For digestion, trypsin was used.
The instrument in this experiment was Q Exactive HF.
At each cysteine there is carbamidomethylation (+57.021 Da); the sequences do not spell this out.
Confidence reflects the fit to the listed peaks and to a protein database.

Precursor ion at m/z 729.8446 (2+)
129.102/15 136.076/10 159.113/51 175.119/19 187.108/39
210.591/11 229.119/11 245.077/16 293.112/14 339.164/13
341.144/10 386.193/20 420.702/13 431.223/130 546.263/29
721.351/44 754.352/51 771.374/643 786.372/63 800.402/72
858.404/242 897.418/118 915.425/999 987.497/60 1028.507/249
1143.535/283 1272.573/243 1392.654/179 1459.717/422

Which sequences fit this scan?
1) SVEDLGSPQDAANR - 99%

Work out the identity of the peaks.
[(175.119, "y1"), (546.263, "y5"), (771.374, "y7"), (386.193, "y7++"), (858.404, "y8"), (915.425, "y9"), (1028.507, "y10"), (1143.535, "y11"), (1272.573, "y12"), (187.108, "b2"), (754.352, "y7-NH3"), (420.702, "y8-H2O++"), (897.418, "y9-H2O"), (159.113, "a2"), (229.119, "int VE"), (245.077, "int ED"), (341.144, "int PQD")]

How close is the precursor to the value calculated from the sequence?
Compared with the calculated m/z (729.8446), the error amounts to 0.0 ppm.

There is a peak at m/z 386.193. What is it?
The ion observed at m/z 386.193 is y7++. It represents the last 7 residues (PQDAANR), charge 2+.

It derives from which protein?
PsbP C-terminal domain-containing protein (CHLRE_08g362900v5, A0A2K3DGM6), residues 136 to 149.

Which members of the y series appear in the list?
y1, y5, y7, y8, y9, y10, y11 and y12.